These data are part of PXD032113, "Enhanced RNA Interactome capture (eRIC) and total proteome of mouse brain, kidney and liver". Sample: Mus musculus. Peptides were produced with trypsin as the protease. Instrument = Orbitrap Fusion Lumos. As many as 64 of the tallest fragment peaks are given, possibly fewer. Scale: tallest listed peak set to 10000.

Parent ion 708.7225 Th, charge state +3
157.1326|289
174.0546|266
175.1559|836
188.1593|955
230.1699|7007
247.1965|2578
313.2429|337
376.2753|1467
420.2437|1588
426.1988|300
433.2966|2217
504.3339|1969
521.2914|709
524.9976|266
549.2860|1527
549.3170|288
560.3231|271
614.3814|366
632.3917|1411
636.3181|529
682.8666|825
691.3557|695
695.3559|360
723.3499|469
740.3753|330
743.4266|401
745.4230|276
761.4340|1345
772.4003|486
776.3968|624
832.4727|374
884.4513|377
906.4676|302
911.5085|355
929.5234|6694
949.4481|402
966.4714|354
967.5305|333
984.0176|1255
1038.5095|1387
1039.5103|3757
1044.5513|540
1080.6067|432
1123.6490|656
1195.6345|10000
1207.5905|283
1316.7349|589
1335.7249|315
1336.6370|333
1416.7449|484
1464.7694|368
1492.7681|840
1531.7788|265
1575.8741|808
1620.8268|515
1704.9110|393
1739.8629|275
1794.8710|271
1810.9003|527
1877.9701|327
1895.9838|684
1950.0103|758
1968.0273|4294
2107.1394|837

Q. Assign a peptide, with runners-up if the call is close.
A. [TMT6plex]-W[Trp->Kynurenin]ESSK[TMT6plex]DPAEQAGK[TMT6plex]
Match confidence: 0.90

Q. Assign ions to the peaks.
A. tag ion = 230.1699; y1 = 376.2753; b1 = 420.2437; PAEQ internal = 426.1988; y2 = 433.2966; y3 = 504.3339; a2 = 521.2914; b2 = 549.2860; SK[TMT6plex]D internal = 560.3231; y4-H2O = 614.3814; y4 = 632.3917; b3 = 636.3181; a4 = 695.3559; b4 = 723.3499; y5-H2O = 743.4266; y5 = 761.4340; y6 = 832.4727; y7-H2O = 911.5085; y7 = 929.5234; y8 = 1044.5513; b5 = 1080.6067; b6 = 1195.6345; a9 = 1464.7694; b9 = 1492.7681; y11 = 1575.8741; b10 = 1620.8268; y12 = 1704.9110

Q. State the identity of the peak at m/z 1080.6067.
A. The m/z 1080.6067 peak is b5, meaning the first 5 residues (WESSK), charge 1+.

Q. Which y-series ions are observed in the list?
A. y1, y2, y3, y4, y5, y6, y7, y8, y11 and y12.